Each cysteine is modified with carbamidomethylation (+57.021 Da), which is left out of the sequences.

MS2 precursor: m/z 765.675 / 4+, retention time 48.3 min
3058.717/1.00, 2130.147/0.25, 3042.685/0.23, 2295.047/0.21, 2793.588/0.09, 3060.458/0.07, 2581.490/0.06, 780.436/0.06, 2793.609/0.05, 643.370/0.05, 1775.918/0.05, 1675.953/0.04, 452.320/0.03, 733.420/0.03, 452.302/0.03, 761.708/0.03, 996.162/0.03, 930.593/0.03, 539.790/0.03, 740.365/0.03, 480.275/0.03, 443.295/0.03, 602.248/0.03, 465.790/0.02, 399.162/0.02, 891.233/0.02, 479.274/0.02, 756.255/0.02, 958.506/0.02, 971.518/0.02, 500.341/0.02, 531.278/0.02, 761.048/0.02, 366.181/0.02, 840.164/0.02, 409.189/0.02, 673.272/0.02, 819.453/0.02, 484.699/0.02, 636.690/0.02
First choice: EHVIKPIIPEKYLDDKTIFHLNPSGR, about even
Explained peaks:
  366.181 b3
  465.790 b8²⁺
  733.420 y25⁴⁺
  930.593 b8
  1675.953 b14
  1775.918 y15
  2793.588 y24

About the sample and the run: The sample was prepared from Arabidopsis thaliana. Sample details: material: seedlings; time: 10 days; extract: anti-GFP immunoprecipitation. The protein sample was treated with trypsin for digestion. Spectra were recorded on timsTOF Pro using CID fragmentation.